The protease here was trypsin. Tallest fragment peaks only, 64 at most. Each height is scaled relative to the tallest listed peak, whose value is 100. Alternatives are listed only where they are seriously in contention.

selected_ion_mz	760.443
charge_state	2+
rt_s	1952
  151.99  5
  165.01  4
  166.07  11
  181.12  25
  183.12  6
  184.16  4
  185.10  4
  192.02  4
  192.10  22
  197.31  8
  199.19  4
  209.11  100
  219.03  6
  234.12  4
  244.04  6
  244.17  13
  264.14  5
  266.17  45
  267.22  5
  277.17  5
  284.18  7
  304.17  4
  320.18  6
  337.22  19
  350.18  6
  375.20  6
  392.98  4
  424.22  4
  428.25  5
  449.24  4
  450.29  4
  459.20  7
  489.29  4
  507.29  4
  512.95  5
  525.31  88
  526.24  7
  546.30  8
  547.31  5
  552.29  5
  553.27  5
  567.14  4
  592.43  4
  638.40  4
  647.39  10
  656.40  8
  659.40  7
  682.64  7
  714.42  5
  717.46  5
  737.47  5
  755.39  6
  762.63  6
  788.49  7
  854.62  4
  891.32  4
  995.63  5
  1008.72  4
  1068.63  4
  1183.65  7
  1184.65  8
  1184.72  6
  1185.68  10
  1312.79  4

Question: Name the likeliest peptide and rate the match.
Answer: AHKPSVYVLPPSPK, 99%

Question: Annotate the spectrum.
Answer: {"209.11": "b2", "525.31": "y5", "181.12": "a2", "244.17": "y2", "647.39": "y12-18^2", "656.40": "y12^2", "546.30": "internal PSVYV", "659.40": "internal PSVYVL", "350.18": "internal SVY", "320.18": "b3-17", "547.31": "internal PSVYV 13C", "428.25": "y4", "737.47": "y7", "1068.63": "y10-18", "489.29": "b9-18^2", "185.10": "internal PS", "638.40": "y6"}

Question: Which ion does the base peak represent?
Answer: The ion observed at m/z 209.11 is b2. It represents the first 2 residues (AH), charge 1+.